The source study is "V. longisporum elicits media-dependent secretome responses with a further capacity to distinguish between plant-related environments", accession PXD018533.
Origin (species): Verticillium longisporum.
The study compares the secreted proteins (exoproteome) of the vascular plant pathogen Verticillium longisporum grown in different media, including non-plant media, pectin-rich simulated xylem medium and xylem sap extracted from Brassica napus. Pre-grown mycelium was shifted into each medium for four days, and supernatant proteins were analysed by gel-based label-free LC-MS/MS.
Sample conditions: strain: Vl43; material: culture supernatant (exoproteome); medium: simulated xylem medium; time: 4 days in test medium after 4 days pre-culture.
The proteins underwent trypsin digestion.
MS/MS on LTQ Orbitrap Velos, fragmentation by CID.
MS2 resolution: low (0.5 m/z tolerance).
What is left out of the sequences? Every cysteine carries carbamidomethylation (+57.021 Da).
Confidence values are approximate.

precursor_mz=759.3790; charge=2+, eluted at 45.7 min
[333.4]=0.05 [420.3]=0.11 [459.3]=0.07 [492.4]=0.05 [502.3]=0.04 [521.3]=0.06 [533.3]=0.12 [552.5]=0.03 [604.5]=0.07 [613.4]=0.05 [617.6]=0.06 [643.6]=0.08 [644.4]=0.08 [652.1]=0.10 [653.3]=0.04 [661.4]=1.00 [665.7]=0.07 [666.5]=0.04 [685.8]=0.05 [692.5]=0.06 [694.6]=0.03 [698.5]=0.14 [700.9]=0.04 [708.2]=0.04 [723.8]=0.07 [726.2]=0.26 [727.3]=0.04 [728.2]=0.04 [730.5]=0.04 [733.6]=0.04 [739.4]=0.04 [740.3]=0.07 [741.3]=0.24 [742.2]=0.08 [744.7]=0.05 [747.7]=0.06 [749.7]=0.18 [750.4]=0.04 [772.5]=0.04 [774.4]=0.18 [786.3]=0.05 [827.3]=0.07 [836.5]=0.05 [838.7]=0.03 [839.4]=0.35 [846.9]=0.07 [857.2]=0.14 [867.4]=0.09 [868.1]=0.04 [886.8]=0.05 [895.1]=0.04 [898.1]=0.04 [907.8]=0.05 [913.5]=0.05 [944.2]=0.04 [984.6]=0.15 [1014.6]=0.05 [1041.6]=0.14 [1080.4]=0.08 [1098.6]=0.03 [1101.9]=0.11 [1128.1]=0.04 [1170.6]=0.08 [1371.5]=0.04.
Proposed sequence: EW(diox)EGPLIQISGEK
Confidence in the match: fairly high
Chemical formula: C67H104N16O24 | Theoretical neutral mass: 1516.7409 Da | Error: +1.7 ppm | Bond coverage: 8 of 12 | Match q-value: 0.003 | Order not shown by the fragments: E1-W2, P5-L6, S10-E12
Ion assignments:
m/z 420.3: y4
m/z 533.3: y5
m/z 661.4: y6
m/z 774.4: y7
m/z 984.6: y9
m/z 1041.6: y10
m/z 521.3: y10 2+
m/z 1170.6: y11
m/z 1098.6: b9
m/z 1371.5: b12
m/z 459.3: b3-H2O
m/z 726.2: b6-H2O
m/z 839.4: b7-H2O
m/z 1080.4: b9-H2O
m/z 750.4: p-H2O 2+
m/z 727.3: b6-H2O isotope